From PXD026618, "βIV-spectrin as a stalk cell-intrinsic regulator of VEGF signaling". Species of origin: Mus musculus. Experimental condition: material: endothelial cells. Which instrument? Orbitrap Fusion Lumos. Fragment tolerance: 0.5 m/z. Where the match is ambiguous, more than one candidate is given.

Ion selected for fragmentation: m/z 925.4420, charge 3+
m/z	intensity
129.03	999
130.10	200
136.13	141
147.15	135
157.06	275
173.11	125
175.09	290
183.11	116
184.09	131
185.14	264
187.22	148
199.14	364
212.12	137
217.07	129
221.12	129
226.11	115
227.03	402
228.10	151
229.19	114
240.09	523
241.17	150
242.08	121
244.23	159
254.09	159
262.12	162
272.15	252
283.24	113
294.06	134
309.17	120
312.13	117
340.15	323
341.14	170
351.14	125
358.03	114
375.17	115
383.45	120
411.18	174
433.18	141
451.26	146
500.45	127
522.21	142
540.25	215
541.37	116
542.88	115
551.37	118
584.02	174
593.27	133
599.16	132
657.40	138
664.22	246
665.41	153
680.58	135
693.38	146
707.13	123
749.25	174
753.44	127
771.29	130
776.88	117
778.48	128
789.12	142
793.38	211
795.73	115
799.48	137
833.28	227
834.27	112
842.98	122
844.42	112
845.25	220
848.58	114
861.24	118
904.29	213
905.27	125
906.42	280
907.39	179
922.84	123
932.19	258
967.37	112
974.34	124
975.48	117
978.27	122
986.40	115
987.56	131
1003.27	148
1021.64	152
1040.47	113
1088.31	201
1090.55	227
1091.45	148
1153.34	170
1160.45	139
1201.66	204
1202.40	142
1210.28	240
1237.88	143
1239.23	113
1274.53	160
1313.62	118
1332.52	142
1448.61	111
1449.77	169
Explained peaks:
* 157.06 = y1-H2O
* 175.09 = y1
* 240.09 = b2-H2O
* 262.12 = y2
* 375.17 = y3
* 522.21 = y4
* 593.27 = y5
* 664.22 = y6
* 793.38 = y7
* 906.42 = y8
* 907.39 = y8 M+1
* 1021.64 = y9
* 1090.55 = y10-H3PO4 or a10
Suggested sequence: EKPELAEPSHLNGPSS(+79.97)DLEAAFLSR (prob. 0.60); EKPELAEPSHLNGPS(+79.97)SDLEAAFLSR (prob. 0.25); EKPELAEPS(+79.97)HLNGPSSDLEAAFLSR (prob. 0.10)
Protein: Serine/threonine-protein kinase WNK1 (Wnk1, P83741); Observed mass: 2773.304 Da